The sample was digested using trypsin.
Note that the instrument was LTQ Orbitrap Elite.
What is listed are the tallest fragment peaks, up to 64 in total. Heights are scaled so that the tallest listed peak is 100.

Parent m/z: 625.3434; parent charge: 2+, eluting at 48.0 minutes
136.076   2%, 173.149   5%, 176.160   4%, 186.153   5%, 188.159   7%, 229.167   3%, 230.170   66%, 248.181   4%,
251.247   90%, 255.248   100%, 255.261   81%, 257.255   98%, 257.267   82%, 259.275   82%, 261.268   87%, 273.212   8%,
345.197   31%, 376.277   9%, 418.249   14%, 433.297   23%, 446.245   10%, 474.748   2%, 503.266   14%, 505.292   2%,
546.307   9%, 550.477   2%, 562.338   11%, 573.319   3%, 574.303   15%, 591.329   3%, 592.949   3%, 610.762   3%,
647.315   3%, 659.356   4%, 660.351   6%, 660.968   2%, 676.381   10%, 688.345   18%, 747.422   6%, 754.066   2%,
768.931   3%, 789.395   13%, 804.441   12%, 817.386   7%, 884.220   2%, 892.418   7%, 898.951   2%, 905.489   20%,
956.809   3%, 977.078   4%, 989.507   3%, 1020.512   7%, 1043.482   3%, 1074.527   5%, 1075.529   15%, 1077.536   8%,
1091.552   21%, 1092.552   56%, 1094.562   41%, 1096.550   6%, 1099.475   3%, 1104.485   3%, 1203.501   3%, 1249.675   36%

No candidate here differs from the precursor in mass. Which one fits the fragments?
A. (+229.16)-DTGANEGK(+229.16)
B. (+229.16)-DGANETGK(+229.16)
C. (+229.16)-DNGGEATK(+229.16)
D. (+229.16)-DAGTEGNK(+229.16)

Option A. The b and y ion matches total 13 for A, 5 for B, 3 for C and 5 for D.

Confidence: very high
Labelled peaks: 376.277 -> y1 | 433.297 -> y2 | 562.338 -> y3 | 676.381 -> y4 | 747.422 -> y5 | 804.441 -> y6 | 905.489 -> y7 | 345.197 -> b1 | 446.245 -> b2 | 503.266 -> b3 | 574.303 -> b4 | 688.345 -> b5 | 817.386 -> b6 | 659.356 -> y4-17 | 418.249 -> a2 | 546.307 -> a4 | 660.351 -> a5 | 789.395 -> a6 | 1249.675 -> p | 230.170 -> cleaved tag